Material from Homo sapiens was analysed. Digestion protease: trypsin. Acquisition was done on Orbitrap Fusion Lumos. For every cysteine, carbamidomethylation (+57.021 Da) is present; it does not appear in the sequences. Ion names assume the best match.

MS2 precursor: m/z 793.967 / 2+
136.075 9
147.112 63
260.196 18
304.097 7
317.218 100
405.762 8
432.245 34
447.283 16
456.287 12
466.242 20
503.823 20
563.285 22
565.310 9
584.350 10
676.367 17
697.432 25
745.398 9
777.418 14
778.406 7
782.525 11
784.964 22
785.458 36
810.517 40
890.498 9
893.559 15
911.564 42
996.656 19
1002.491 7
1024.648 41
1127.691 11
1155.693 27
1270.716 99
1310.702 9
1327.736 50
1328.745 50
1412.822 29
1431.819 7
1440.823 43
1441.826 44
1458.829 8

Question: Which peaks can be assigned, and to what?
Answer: y1 +K = 147.112, y2 +L = 260.196, y3 +G = 317.218, y4 +D = 432.245, y5 +M = 563.285, y6 +L = 676.367, y7 +T = 777.418, y8 +L = 890.498, b4 = 456.287, b5 +Q = 584.350, b6 +L = 697.432, b7 +L = 810.517, b7 2+ = 405.762, b8 +T = 911.564, b9 +L = 1024.648, b10 +M = 1155.693, b11 +D = 1270.716, b12 +G = 1327.736, b13 +L = 1440.823, y13-H2O = 1412.822, b8-H2O = 893.559, b8-H2O 2+ = 447.283, b9-H2O 2+ = 503.823, b12-NH3 = 1310.702, a7 = 782.525, a9 = 996.656, a10 = 1127.691, precursor-H2O 2+ = 784.964, precursor-NH3 2+ = 785.458, int(MDG) = 304.097, b12 iso1 = 1328.745, b13 iso1 = 1441.826

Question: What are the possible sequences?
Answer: RIVSQLLTLMDGLK
Certainty: 0.99

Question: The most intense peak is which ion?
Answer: The ion y3 accounts for m/z 317.218: the last 3 residues (GLK), charge 1+.